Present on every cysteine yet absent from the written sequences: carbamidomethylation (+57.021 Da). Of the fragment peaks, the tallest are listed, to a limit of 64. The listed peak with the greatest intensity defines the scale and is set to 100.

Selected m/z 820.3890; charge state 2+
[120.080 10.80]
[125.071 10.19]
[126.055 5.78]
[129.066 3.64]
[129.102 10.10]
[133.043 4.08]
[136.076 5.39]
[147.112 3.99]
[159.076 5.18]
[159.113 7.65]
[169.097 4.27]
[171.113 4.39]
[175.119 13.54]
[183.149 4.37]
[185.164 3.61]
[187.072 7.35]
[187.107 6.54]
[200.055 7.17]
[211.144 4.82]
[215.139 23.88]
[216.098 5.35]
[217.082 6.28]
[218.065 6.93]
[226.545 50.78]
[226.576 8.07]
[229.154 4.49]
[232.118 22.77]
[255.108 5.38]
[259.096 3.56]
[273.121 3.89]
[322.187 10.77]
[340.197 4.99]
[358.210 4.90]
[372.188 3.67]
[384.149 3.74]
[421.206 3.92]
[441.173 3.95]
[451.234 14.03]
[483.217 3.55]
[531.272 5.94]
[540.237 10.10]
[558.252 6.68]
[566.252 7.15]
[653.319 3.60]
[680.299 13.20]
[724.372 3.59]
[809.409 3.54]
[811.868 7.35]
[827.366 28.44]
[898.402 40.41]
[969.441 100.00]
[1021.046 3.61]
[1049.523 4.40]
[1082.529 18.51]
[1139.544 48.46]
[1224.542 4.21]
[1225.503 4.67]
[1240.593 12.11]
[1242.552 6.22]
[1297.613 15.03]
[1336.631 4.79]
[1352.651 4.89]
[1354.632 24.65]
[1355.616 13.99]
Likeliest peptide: ADVGGTGIAAFNDEFR
Chance of being right: 0.99
Formula: C71H106N20O25
Mass error: -0.2 ppm
Intensity explained: 59%
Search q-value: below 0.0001
Observed mass: 1638.763 Da
Order not fixed by the main ion series: A1-D2
Identified fragments:
175.119 y1 +R
322.187 y2 +F
451.234 y3 +E
566.252 y4 +D
680.299 y5 +N
827.366 y6 +F
898.402 y7 +A
969.441 y8 +A
1082.529 y9 +I
1139.544 y10 +G
1240.593 y11 +T
1297.613 y12 +G
1354.632 y13 +G
187.072 b2 +AD
558.252 b7
1336.631 y13-H2O
483.217 b6-H2O
540.237 b7-H2O
653.319 b8-H2O
159.076 a2
811.868 precursor-NH3 2+
171.113 int GI
216.098 int GGT
273.121 int GGTG
120.080 imm(F)

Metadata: The origin of the sample is Fervidobacterium pennivorans DSM 9078. Recorded for this sample: strain: DSM 9078; genome: CP003260. The protein sample was treated with trypsin for digestion. Measured on Orbitrap Exploris 480.